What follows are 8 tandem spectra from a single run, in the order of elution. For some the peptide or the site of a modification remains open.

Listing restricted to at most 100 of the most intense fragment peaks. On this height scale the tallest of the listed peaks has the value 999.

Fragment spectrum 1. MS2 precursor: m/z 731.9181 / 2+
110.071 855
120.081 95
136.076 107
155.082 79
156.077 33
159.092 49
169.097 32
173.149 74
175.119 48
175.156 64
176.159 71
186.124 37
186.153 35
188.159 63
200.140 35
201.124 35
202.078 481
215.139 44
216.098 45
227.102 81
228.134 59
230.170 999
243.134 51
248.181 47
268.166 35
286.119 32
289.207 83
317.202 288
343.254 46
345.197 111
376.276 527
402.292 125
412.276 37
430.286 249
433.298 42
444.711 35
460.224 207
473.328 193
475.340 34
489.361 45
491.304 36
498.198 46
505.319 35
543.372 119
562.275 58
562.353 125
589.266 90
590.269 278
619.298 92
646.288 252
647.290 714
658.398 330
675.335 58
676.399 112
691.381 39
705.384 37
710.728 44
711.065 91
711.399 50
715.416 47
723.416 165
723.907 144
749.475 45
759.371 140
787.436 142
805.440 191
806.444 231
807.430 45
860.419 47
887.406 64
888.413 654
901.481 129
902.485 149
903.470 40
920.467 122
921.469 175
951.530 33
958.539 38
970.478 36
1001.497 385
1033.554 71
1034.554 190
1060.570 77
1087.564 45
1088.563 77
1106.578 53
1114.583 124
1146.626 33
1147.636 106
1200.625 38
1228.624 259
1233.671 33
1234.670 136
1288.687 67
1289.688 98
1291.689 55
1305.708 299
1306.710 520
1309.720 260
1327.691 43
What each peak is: y1 +K[TMT6plex] (376.276), y2 +W (562.353), y3 +N (676.399), y4 +E (805.440), y5 +D (920.467), y6 +I (1033.554), y7 +I (1146.626), b1 +[TMT6plex]-S (317.202), b2 +I (430.286), b3 +I (543.372), b4 +D (658.398), b5 +E (787.436), b6 +N (901.481), b7 +W (1087.564), b2-H2O (412.276), a1 (289.207), a2 (402.292), imm W (159.092), intact tag (230.170)
Top candidate: [TMT6plex]-SIIDENWK[TMT6plex] - 0.99
PTMs: a TMT 6/10/11-plex tag on the N-terminus and a TMT 6/10/11-plex tag on K8
Formula: C61[13C]8H109N13[15N]2O19
Share of listed intensity explained: 27%
Cleavage: one end was not made by the enzyme
Residues the ladder does not order: none

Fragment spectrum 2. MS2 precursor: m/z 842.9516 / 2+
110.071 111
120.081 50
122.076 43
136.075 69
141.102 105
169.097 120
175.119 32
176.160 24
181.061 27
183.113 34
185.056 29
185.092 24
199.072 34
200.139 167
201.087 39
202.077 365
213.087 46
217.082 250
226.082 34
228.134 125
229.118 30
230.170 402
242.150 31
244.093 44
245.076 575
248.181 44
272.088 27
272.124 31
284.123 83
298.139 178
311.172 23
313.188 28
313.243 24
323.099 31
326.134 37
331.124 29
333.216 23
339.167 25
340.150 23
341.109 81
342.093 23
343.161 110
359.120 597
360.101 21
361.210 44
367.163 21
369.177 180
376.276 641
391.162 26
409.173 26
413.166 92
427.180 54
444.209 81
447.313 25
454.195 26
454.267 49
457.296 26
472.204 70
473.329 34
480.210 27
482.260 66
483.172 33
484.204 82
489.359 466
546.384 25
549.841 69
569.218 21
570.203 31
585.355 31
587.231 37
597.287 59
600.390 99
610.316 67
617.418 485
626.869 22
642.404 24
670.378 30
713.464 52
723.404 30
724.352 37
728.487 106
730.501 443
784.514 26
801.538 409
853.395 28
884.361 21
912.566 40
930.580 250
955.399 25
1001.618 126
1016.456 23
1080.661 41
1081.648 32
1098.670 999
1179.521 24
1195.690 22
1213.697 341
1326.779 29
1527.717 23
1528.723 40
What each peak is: y1 +K[TMT6plex] (376.276), y2 +L (489.359), y3 +Q (617.418), y4 +L (730.501), y5 +A (801.538), y6 +E (930.580), y7 +A (1001.618), y8 +P (1098.670), y8(2+) (549.841), y9 +D (1213.697), y10 +I (1326.779), b2 +DE (245.076), b3 +N (359.120), b4 +I (472.204), b5 +D (587.231), b8 +PAE (884.361), b9 +A (955.399), y3-NH3 (600.390), y5-NH3 (784.514), y6-H2O (912.566), y8-H2O (1080.661), y8-NH3 (1081.648), y9-H2O (1195.690), b3-H2O (341.109), b3-NH3 (342.093), b4-H2O (454.195), b5-H2O (569.218), b5-NH3 (570.203), b11-NH3 (1179.521), a2 (217.082), a3 (331.124), a4 (444.209), internal PA-CO (141.102), internal PA (169.097), internal DP-CO (185.092), internal NI-CO (200.139), internal AE (201.087), internal DP (213.087), internal EN-H2O (226.082), internal NI (228.134), internal ID (229.118), internal LQ (242.150), internal EN (244.093), internal AEA (272.124), internal DPA (284.123), internal PAE (298.139), internal ALQ (313.188), internal NID (343.161), internal PAEA (369.177), internal DPAE (413.166), internal PAEAL (482.260), internal PAEALQ (610.316), intact tag (230.170)
Top candidate: DENIDPAEALQLK[TMT6plex] - 0.99
PTMs: a TMT 6/10/11-plex tag on K13
Formula: C70[13C]4H122N17[15N]O26
Share of listed intensity explained: 80%
Residues the ladder does not order: D1-E2

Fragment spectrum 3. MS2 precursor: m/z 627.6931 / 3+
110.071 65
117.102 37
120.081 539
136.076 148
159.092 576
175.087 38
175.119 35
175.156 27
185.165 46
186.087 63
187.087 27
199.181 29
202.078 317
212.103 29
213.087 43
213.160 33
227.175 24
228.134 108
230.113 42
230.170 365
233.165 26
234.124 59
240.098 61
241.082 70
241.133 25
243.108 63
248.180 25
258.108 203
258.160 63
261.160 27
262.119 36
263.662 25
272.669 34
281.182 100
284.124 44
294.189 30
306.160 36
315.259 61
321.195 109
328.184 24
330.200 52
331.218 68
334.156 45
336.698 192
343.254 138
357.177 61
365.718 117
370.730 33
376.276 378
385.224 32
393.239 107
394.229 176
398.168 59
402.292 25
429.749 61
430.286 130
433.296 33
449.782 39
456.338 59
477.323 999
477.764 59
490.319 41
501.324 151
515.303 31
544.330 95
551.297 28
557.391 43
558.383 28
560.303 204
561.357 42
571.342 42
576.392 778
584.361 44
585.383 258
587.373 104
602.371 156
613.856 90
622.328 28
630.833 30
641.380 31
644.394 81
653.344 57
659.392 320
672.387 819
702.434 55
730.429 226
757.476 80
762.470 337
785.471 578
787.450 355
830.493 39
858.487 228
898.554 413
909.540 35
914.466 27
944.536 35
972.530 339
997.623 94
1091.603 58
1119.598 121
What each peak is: y1 +K[TMT6plex] (376.276), y2 +T (477.323), y3 +V (576.392), y4 +W (762.470), y5 +F (909.540), b1 +[TMT6plex]-T (331.218), b2 +V (430.286), b3 +A (501.324), b4 +T (602.371), b5 +G (659.392), b6 +A (730.429), b7 +G (787.450), b8 +A (858.487), b9 +N (972.530), b10 +F (1119.598), y3-H2O (558.383), b4-H2O (584.361), b5-H2O (641.380), a2 (402.292), a6 (702.434), a8 (830.493), a9 (944.536), a10 (1091.603), internal AN (186.087), internal ATG-H2O (212.103), internal ATG (230.113), internal NF-CO (234.124), internal GAN (243.108), internal NF (262.119), internal FW-CO (306.160), internal FW (334.156), imm F (120.081), imm W (159.092), intact tag (230.170)
Top candidate: [TMT6plex]-TVATGAGANFWVTK[TMT6plex] - 0.99
PTMs: a TMT 6/10/11-plex tag on the N-terminus and a TMT 6/10/11-plex tag on K14
Formula: C81[13C]8H139N19[15N]2O23
Share of listed intensity explained: 52%
Protein: OmpA family protein (EU348_11990, A0A411DNB2)
Location: 180-193
Cleavage: one end was not made by the enzyme
Residues the ladder does not order: none

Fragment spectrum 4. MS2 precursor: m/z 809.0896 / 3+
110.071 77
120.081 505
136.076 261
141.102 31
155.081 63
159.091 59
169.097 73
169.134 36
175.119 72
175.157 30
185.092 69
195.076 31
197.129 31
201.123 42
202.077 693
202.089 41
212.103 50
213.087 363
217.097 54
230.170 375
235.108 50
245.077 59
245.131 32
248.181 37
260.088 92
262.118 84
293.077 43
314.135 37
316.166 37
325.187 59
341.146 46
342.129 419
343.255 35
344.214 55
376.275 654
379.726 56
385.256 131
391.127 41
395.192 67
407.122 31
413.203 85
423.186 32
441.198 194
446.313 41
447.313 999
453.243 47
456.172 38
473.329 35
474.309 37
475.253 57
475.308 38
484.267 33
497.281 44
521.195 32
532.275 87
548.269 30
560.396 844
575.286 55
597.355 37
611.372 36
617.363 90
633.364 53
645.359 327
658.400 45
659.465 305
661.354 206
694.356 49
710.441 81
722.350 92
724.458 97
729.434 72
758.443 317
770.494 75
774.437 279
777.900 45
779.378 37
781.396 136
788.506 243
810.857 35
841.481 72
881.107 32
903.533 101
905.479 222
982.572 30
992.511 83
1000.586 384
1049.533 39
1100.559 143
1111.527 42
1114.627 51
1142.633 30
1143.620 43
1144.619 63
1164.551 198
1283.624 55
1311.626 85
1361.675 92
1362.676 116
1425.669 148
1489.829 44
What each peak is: y1 +K[TMT6plex] (376.275), y2 +A (447.313), y3 +I (560.396), y4 +V (659.465), y5 +E (788.506), y6 +D (903.533), y7 +P (1000.586), y8 +N (1114.627), b1 +[TMT6plex]-N (344.214), b2 +M (475.253), b3 +G (532.275), b4 +I (645.359), b5 +I (758.443), b6 +M[Oxidation] (905.479), b7 +S (992.511), b8 +G (1049.533), b9 +D (1164.551), b10 +F (1311.626), b11 +N (1425.669), y5-H2O (770.494), y7-H2O (982.572), b6-CH4SO (841.481), b9-CH4SO (1100.559), b11-CH4SO (1361.675), a4 (617.363), a10 (1283.624), internal PD-CO (185.092), internal NP (212.103), internal PD (213.087), internal DE (245.077), internal SGD (260.088), internal FN (262.118), internal PDE (342.129), internal M[Oxidation]SGD (407.122), internal PDEV (441.198), internal NPDE (456.172), imm F (120.081), intact tag (230.170), b11-CH4SO M+1 (1362.676)
Top candidate: [TMT6plex]-NMGIIM[Oxidation]SGDFNPDEVIAK[TMT6plex] - 0.99
PTMs: a TMT 6/10/11-plex tag on the N-terminus, oxidation on M6 and a TMT 6/10/11-plex tag on K18
Formula: C100[13C]8H175N23[15N]2O33S2
Share of listed intensity explained: 65%
Protein: Insulinase family protein (EU348_21315, A0A411DTD9)
Location: 279-296
Cleavage: one end was not made by the enzyme
Residues the ladder does not order: none

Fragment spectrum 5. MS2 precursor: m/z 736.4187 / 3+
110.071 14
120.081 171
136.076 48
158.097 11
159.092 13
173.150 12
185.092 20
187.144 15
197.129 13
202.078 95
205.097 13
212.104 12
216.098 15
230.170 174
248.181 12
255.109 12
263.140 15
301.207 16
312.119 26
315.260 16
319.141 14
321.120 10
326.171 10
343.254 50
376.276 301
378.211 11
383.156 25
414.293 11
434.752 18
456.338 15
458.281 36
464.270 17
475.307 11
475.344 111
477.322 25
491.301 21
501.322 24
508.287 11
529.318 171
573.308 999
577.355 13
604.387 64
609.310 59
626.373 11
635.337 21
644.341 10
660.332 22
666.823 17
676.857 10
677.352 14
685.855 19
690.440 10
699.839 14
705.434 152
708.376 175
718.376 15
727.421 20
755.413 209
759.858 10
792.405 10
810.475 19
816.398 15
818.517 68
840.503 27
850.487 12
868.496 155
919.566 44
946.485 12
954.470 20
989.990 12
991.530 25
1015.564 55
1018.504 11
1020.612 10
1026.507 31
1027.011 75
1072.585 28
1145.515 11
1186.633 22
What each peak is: y1 +K[TMT6plex] (376.276), y2 +V (475.344), y3 +E (604.387), y4 +T (705.434), y5 +L (818.517), y6 +T (919.566), y7 +T (1020.612), b1 +[TMT6plex]-L (343.254), b2 +A (414.293), b3 +D (529.318), b4 +P (626.373), b5 +E (755.413), b6 +I (868.496), b7 +F (1015.564), b8 +G (1072.585), b9 +N (1186.633), b6-H2O (850.487), a1 (315.260), a3 (501.322), a5 (727.421), a6 (840.503), internal FG (205.097), internal NT (216.098), internal FGN (319.141), imm F (120.081), intact tag (230.170)
Top candidate: [TMT6plex]-LADPEIFGNTTLTEVK[TMT6plex] with an M+1 precursor - 0.50; alternatively [TMT6plex]-LADPELFGNTTLTEVK[TMT6plex] with an M+1 precursor - 0.50
Leucine and isoleucine cannot be told apart here.

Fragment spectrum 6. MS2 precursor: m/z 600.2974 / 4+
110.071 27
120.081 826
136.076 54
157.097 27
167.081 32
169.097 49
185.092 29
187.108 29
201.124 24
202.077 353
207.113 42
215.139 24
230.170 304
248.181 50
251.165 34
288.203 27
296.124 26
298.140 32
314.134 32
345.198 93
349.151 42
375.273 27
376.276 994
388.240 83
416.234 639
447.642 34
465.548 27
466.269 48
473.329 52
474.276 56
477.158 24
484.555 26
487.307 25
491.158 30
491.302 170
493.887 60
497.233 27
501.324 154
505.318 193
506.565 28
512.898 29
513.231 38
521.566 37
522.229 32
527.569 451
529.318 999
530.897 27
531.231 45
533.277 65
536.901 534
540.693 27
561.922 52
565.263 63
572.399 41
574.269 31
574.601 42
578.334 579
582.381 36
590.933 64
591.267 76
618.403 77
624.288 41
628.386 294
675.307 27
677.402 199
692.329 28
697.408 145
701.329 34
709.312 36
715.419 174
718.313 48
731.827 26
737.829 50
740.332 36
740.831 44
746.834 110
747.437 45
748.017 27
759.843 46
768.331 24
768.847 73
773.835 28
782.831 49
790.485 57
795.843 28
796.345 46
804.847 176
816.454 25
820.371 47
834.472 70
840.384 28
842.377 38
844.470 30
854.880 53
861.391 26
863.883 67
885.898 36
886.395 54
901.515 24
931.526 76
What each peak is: y1 +K[TMT6plex] (376.276), y2 +D (491.302), y3 +S (578.334), y4 +V (677.402), y5 +I (790.485), y11(2+) (740.332), y12(2+) +G (768.847), y13(2+) +F (842.377), y14(2+) +S (885.898), b1 +[TMT6plex]-D (345.198), b2 +A (416.234), b3 +I (529.318), b4 +V (628.386), b5 +S (715.419), y2-NH3 (474.276), y11-NH3(2+) (731.827), y12-H2O(2+) (759.843), b5-H2O (697.408), b6-H2O (844.470), a2 (388.240), a3 (501.324), internal VS-H2O (169.097), internal VS (187.108), internal SFGG (349.151), imm F (120.081), intact tag (230.170), y11(2+) M+1 (740.831), y14(2+) M+1 (886.395)
Top candidate: [TMT6plex]-DAIVSFGGFC[Carbamidomethyl]TGEIVSDK[TMT6plex] + a calcium ion in place of two protons (+37.947 Da) (site open) - 0.90

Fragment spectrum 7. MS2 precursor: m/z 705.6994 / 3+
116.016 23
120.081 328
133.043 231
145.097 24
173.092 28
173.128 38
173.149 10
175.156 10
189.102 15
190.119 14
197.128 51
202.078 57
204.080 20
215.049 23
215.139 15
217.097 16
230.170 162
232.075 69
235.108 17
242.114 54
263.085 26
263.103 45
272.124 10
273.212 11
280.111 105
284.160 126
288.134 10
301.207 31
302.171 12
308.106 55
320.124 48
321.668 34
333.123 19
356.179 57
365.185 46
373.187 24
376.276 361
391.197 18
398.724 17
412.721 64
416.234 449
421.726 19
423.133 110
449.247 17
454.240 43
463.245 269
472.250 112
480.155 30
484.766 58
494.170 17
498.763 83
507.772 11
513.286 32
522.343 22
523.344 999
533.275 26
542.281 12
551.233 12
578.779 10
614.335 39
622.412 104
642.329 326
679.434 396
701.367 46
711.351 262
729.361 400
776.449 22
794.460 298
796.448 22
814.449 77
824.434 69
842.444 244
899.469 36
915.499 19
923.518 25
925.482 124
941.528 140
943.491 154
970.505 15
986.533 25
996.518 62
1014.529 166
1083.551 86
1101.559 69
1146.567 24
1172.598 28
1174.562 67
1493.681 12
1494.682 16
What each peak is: y1 +K[TMT6plex] (376.276), y2 +F (523.344), y3 +V (622.412), y4 +G (679.434), y5 +D (794.460), y6 +F (941.528), y7 +C[Carbamidomethyl] (1101.559), y8 +A (1172.598), b1 +[TMT6plex]-A (301.207), b2 +D (416.234), b3 +P (513.286), b4 +E (642.329), b5 +S (729.361), b6 +L (842.444), b7 +T (943.491), b8 +A (1014.529), b9 +C[Carbamidomethyl] (1174.562), b12 +FDG (1493.681), y5-H2O (776.449), y6-H2O (923.518), y7-H2O (1083.551), y7-H2O(2+) (542.281), b5-H2O (711.351), b6-H2O (824.434), b7-H2O (925.482), b8-H2O (996.518), a1 (273.212), a4 (614.335), a5 (701.367), a6 (814.449), a7 (915.499), a8 (986.533), a9 (1146.567), internal TA-CO (145.097), internal TA (173.092), internal LT-H2O (197.128), internal AC[Carbamidomethyl]-CO (204.080), internal LT (215.139), internal AC[Carbamidomethyl] (232.075), internal FD-CO (235.108), internal FD (263.103), internal DGV (272.124), internal C[Carbamidomethyl]F-CO (280.111), internal SLT-H2O (284.160), internal SLT (302.171), internal C[Carbamidomethyl]F (308.106), internal FDG (320.124), internal TAC[Carbamidomethyl] (333.123), internal C[Carbamidomethyl]FD (423.133), internal C[Carbamidomethyl]FDG (480.155), internal AC[Carbamidomethyl]FD (494.170), imm F (120.081), imm C(cam) (133.043), intact tag (230.170), b12 M+1 (1494.682)
Top candidate: [TMT6plex]-ADPESLTAC[Carbamidomethyl]FDGVFK[TMT6plex] - 0.99
PTMs: a TMT 6/10/11-plex tag on the N-terminus, carbamidomethylation on C9 and a TMT 6/10/11-plex tag on K15
Formula: C89[13C]8H149N19[15N]2O29S
Share of listed intensity explained: 84%
Protein: Ferritin (EG352_05005, A0A1Z3W1B4)
Location: 82-96
Cleavage: one end was not made by the enzyme
Residues the ladder does not order: none

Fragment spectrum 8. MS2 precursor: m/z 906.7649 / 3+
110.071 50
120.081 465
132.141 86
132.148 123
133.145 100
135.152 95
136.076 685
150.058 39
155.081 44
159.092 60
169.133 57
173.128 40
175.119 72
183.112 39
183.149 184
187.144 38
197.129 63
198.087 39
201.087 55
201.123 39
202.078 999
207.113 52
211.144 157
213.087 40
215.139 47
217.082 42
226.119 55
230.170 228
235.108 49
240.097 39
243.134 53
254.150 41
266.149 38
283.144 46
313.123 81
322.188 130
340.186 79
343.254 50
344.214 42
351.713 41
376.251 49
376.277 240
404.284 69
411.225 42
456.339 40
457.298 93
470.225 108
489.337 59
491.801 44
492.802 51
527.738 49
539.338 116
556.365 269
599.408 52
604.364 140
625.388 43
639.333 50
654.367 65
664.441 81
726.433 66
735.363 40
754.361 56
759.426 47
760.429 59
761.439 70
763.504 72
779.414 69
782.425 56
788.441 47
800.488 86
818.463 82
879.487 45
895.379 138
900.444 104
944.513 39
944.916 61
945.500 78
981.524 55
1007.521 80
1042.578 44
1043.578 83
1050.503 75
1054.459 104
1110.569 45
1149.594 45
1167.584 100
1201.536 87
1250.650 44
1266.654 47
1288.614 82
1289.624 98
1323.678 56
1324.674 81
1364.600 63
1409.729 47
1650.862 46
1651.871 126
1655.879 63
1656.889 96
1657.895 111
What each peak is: y1 +K[TMT6plex] (376.277), y2 +Y (539.338), y3 +D (654.367), y4 +Q (782.425), b3 +[TMT6plex]-DFF (639.333), b4 +N[Deamidated] (754.361), b7 +GNE (1054.459), b8 +F (1201.536), b9 +Y (1364.600), imm F (120.081), imm Y (136.076), intact tag (230.170)
Top candidate: [TMT6plex]-DFFN[Deamidated]GNEFYYFVYQDYK[TMT6plex] - 0.95
PTMs: a TMT 6/10/11-plex tag on the N-terminus, deamidation on N4 and a TMT 6/10/11-plex tag on K17
Formula: C127[13C]8H174N22[15N]2O36
Share of listed intensity explained: 24%
Residues the ladder does not order: D1-F3, G5-E7, Y10-Y13

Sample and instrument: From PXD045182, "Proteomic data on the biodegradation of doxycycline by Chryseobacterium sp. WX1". The sample under study is from Chryseobacterium sp. P567. Sample conditions: strain: WX1; material: cells; time: 24 h; medium: doxycycline degradation medium. Proteins were digested with trypsin. Instrument: Orbitrap Exploris 480; fragmentation: HCD.